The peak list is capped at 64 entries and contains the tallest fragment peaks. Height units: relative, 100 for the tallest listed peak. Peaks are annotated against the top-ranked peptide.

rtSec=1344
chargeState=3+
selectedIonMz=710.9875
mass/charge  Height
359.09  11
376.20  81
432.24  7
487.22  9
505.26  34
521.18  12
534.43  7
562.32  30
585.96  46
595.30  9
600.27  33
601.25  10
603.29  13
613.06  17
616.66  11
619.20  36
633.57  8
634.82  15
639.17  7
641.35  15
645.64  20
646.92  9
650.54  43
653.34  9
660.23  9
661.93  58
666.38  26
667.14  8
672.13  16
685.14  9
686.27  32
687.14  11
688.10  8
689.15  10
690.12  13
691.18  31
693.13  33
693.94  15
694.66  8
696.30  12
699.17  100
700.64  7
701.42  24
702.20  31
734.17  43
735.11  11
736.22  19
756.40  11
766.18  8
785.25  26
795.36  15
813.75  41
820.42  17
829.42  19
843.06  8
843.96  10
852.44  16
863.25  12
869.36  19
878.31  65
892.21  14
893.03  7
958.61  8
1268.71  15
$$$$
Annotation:
y1: 376.20
y2: 505.26
y3: 562.32
y4: 619.20
y5: 734.17
y6: 863.25
y6++: 432.24
y11++: 766.18
b1: 359.09
b2: 487.22
b3: 600.27
b8++: 634.82
b9++: 699.17
b11++: 785.25
b12++: 813.75
b13++: 878.31
y10-H3PO4++: 660.23
b4-H2O: 696.30
b7-H3PO4++: 521.18
b8-H3PO4++: 585.96
b9-H3PO4++: 650.54
b11-H3PO4++: 736.22
b13-H3PO4++: 829.42
b13-H2O++: 869.36
y5 isotope: 735.11
Shortlist: {"[TMT6plex]-EQINEDT[Phospho]EEDGGEK[TMT6plex]": "99%"}
Mods: a TMT 6/10/11-plex tag on the N-terminus, phosphorylation on T7 and a TMT 6/10/11-plex tag on K14 | Calculated monoisotopic mass: 2129.9407 Da | Precursor error: -0.0 ppm | Explained intensity: 55% | Backbone bonds with an ion: 9 of 13 | Taxon: Mus musculus | Stretches of unproven order: N4-E8

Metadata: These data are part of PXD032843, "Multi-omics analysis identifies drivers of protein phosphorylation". Sample source (organism): Mus musculus. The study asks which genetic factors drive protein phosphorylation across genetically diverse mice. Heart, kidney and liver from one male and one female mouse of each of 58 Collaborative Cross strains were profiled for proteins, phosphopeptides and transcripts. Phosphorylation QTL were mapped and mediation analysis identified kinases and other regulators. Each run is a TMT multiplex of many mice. The protease here was trypsin. Frag. method: CID. Fragment masses are of low resolution, good to about 0.5 m/z.